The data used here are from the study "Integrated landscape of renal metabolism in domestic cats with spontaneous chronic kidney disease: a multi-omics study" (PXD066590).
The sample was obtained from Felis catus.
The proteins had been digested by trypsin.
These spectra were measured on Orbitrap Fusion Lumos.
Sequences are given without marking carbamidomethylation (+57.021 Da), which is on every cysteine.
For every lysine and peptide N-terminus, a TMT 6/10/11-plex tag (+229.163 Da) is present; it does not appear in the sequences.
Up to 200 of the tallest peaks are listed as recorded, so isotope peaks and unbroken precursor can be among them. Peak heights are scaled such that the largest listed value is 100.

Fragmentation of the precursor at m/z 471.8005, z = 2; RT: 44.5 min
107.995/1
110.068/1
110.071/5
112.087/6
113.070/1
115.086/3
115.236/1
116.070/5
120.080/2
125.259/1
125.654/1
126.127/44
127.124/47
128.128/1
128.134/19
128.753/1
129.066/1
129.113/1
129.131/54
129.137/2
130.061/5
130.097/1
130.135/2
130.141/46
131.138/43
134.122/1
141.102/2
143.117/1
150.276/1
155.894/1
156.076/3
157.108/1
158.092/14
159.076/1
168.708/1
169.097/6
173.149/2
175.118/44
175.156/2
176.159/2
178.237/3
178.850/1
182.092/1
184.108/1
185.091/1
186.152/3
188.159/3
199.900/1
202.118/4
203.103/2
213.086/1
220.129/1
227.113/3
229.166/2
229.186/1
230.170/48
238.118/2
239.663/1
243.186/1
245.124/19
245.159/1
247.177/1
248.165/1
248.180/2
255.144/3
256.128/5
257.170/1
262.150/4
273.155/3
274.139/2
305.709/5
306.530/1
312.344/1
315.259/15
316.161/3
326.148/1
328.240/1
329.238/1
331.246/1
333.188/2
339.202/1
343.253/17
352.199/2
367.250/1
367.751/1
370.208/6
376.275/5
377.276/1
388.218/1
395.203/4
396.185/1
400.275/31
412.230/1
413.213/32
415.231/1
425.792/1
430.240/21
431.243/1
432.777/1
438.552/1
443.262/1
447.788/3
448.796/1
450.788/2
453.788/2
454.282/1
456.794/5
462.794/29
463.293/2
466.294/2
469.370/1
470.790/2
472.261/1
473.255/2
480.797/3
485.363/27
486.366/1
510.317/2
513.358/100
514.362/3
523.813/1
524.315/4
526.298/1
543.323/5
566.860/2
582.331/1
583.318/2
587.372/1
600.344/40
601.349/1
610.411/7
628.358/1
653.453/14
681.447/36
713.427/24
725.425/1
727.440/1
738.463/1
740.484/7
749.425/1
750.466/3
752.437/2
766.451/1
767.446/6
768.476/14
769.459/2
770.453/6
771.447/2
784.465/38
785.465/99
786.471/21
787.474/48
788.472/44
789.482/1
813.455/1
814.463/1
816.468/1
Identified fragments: {"175.118": "y1 +R", "262.150": "y2 +S", "333.188": "y3 +A", "430.240": "y4 +P", "543.323": "y5 +L", "600.344": "y6 +G", "343.253": "b1 +L", "400.275": "b2 +G", "513.358": "b3 +L", "610.411": "b4 +P", "681.447": "b5 +A", "768.476": "b6 +S", "157.108": "y1-H2O", "158.092": "y1-NH3", "245.124": "y2-NH3", "316.161": "y3-NH3", "412.230": "y4-H2O", "413.213": "y4-NH3", "526.298": "y5-NH3", "582.331": "y6-H2O", "583.318": "y6-NH3", "750.466": "b6-H2O", "315.259": "a1", "485.363": "a3", "653.453": "a5", "740.484": "a6", "462.794": "p-H2O²⁺", "141.102": "internal PA-CO", "159.076": "internal AS", "169.097": "internal PA", "238.118": "internal PAS-H2O", "256.128": "internal PAS", "339.202": "internal GLPA", "112.087": "immonium R-NH3", "129.113": "immonium R", "230.170": "cleaved tag", "126.127": "reporter ion", "127.124": "reporter ion", "128.128": "reporter ion", "128.134": "reporter ion", "129.131": "reporter ion", "129.137": "reporter ion", "130.135": "reporter ion", "130.141": "reporter ion", "131.138": "reporter ion", "431.243": "y4 13C", "463.293": "p-H2O²⁺ 13C", "486.366": "a3 13C", "514.362": "b3 13C", "601.349": "y6 13C"}
Best match: LGLPASR, probability 0.99
Modified residues: only the fixed ones | Calculated monoisotopic mass: 941.5861 Da | Bond coverage: 6 of 6 | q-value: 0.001 | Protein's organism: Felis catus